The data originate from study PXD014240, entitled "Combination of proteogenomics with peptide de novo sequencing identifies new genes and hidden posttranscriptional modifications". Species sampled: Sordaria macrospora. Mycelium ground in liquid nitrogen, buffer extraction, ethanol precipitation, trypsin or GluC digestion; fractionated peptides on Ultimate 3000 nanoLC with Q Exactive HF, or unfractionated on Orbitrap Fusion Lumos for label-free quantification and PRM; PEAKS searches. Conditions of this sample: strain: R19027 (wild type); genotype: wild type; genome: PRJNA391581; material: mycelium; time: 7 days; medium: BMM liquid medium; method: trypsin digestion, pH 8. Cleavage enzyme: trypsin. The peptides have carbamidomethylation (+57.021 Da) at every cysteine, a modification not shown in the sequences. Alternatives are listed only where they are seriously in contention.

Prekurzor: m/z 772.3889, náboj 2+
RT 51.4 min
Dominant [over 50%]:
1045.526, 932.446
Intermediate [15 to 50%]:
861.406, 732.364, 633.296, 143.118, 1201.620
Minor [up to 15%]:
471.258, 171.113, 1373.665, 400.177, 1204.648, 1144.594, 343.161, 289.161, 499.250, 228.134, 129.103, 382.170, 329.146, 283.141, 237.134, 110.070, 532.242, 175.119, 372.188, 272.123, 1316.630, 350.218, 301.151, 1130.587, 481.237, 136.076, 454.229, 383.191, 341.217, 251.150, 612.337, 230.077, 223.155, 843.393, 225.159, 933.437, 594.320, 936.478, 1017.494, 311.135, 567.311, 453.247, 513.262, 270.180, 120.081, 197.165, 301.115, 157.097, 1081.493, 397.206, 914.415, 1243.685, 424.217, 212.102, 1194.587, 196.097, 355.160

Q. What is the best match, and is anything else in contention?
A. AVGDGVLAEVTNEGGR (near certain)

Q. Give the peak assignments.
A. 175.119 -> y1; 289.161 -> y3; 532.242 -> y5; 633.296 -> y6; 732.364 -> y7; 861.406 -> y8; 932.446 -> y9; 1045.526 -> y10; 1144.594 -> y11; 1201.620 -> y12; 1316.630 -> y13; 1373.665 -> y14; 171.113 -> b2; 228.134 -> b3; 343.161 -> b4; 499.250 -> b6; 612.337 -> b7; 843.393 -> y8-H2O; 382.170 -> b5-H2O; 481.237 -> b6-H2O; 594.320 -> b7-H2O; 143.118 -> a2; 471.258 -> a6; 129.103 -> internal-VG-CO; 157.097 -> internal-VG; 230.077 -> internal-GDG; 270.180 -> internal-GVL; 272.123 -> internal-VGD; 301.115 -> internal-NEG; 329.146 -> internal-VGDG; 341.217 -> internal-GVLA

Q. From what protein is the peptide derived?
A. T6SS Phospholipase effector Tle1-like catalytic domain-containing protein (SMACR_02051, A0A8S8ZWN8), residues 725 to 740.

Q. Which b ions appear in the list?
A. b2, b3, b4, b6 and b7.